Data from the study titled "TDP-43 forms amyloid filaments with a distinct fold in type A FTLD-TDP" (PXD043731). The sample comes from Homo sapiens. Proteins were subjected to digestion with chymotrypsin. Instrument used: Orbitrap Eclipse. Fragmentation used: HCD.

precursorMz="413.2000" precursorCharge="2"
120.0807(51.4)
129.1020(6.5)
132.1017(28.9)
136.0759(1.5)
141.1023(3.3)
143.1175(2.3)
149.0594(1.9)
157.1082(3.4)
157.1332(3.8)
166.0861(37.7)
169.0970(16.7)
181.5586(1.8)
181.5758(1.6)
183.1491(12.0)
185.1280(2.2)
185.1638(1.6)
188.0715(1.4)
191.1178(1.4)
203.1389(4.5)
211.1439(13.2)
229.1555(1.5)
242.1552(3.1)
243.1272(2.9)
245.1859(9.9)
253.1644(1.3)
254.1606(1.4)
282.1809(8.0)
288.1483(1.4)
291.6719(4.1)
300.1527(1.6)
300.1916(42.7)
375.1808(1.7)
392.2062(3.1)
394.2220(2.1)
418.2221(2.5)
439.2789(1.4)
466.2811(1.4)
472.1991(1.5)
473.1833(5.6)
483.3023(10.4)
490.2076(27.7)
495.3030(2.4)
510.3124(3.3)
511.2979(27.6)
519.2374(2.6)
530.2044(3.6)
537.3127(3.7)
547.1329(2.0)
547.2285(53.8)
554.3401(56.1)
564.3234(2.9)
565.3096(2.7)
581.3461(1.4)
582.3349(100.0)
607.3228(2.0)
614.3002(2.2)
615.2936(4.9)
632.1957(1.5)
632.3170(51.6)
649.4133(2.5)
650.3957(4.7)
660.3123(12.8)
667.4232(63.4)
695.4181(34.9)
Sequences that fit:
  RMSDGLF (95%)
Mods: none; Precursor error: +0.5 ppm; Explained intensity: 32%; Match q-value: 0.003; Organism: Homo sapiens; Stretches of unproven order: R1-M2
Labelled peaks:
imm. F	120.0807
y1+	166.0861
b2+	288.1483
b3+	375.1808
b4-H2O+	472.1991
b4-NH3+	473.1833
b4+	490.2076
a5+	519.2374
b5-NH3+	530.2044
b5+	547.2285
a6+	632.3170
b6+	660.3123